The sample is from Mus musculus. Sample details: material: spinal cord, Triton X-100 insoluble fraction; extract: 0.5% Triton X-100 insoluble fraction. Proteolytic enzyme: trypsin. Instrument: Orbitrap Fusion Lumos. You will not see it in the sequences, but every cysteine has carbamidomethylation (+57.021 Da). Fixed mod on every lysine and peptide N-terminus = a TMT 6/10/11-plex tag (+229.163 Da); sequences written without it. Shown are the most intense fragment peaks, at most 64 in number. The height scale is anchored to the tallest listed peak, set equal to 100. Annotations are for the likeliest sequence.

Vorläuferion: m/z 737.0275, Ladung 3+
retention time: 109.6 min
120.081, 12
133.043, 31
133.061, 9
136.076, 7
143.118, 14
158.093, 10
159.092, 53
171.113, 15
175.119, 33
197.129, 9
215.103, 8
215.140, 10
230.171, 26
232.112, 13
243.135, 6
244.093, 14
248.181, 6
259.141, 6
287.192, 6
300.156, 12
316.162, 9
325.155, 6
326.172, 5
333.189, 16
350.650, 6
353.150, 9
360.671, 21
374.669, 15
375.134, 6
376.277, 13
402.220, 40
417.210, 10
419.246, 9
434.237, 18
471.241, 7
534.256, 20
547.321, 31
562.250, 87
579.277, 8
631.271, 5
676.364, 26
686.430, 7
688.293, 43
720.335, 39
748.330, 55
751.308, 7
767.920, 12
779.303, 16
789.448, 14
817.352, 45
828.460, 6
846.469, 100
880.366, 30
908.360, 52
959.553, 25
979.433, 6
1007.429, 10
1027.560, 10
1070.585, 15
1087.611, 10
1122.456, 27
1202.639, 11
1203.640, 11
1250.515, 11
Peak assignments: y1 = 175.119; y3 = 333.189; y4 = 434.237; y5 = 547.321; y6 = 676.364; y7 = 789.448; y8 = 846.469; y9 = 959.553; y10 = 1087.611; y11 = 1202.639; b1 = 287.192; b2 = 402.220; b3 = 562.250; b4 = 748.330; b5 = 908.360; b6 = 1007.429; b7 = 1122.456; b8 = 1250.515; y1-NH3 = 158.093; y2-NH3 = 259.141; y3-NH3 = 316.162; y4-NH3 = 417.210; y8-H2O = 828.460; y10-NH3 = 1070.585; a3 = 534.256; a4 = 720.335; a5 = 880.366; a6 = 979.433; LG-CO internal = 143.118; LG internal = 171.113; LT-H2O internal = 197.129; VD internal = 215.103; LT internal = 215.140; LE internal = 243.135; DQ internal = 244.093; GLE internal = 300.156; CVD internal = 375.134; imm(C(cam)) = 133.043; imm(W) = 159.092; cleaved tag = 230.171; y11 isotope = 1203.640
First choice: GDCWCVDQLGLELTGTR (prob. 99%)
Modified residues: only the fixed ones; Theoretical neutral mass: 2208.0506 Da; Precursor mass error: +4.5 ppm; Backbone bonds with an ion: 15 of 16; From protein: Testican-2 (Spock2, Q9ER58); Protein positions: 352-368; Species: Mus musculus; Order not fixed by the main ion series: G15-T16